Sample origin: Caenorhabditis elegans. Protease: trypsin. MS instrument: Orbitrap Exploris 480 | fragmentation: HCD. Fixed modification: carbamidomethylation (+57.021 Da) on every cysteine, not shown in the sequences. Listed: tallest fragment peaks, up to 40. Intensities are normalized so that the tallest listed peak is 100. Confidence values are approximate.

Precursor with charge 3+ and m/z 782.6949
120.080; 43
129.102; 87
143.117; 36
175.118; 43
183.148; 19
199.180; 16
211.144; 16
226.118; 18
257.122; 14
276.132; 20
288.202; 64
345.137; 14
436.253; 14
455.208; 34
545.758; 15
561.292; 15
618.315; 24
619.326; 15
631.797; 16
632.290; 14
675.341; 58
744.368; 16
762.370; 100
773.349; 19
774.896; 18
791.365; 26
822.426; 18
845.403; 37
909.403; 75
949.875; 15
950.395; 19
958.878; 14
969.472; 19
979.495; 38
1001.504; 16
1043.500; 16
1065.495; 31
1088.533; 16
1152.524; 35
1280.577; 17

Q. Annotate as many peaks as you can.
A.
y8	762.370
y9	909.403
y2	288.202
y7	675.341
F immonium	120.080
y1	175.118
y9-64	845.403
a2	143.117
y12	1152.524
y9^2	455.208
y11	1065.495
b8	791.365
y6	618.315
FQ internal	276.132
b8-18	773.349
y13	1280.577
y8-18	744.368
y12-64	1088.533
y13-18^2	631.797
y5	561.292
QQ internal	257.122
y13-17^2	632.290

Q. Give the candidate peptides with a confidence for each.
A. AVSM[+15.9949]DGTLFQQSGVM[+15.9949]SGGSADLR (prob. 99%)

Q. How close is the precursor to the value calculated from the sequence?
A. theoretical_mz=782.6949; error=0.0 ppm.

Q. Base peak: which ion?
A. m/z 762.370 is identified as y8, representing the last 8 residues (SGGSADLR), charge 1+.

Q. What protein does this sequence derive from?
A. Structural maintenance of chromosomes protein 1 (him-1, O01789), residues 654 to 676.

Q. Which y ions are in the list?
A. y1, y2, y5, y6, y7, y8, y9, y11, y12 and y13.